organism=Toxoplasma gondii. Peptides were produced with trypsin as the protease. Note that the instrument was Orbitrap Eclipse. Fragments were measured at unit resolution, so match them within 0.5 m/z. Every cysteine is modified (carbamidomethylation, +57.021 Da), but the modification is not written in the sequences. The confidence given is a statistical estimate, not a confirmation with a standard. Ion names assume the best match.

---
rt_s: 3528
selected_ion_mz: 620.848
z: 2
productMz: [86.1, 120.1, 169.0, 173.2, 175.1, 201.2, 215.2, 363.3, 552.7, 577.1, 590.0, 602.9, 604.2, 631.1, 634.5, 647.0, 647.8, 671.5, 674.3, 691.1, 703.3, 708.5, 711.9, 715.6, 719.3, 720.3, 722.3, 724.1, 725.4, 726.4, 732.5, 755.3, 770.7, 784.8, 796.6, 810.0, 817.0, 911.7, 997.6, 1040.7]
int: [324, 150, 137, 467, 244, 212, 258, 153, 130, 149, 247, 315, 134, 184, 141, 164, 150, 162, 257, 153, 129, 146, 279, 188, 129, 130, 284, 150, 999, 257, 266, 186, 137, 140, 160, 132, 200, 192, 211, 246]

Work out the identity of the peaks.
86.1 [immonium L/I], 173.2 [a2], 175.1 [y1], 201.2 [b2], 363.3 [y7^2], 708.5 [y7-NH3], 725.4 [y7], 726.4 [y7 13C], 796.6 [y8], 911.7 [y9], 1040.7 [y10]

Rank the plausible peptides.
* SLEDAPVAIVAR (high)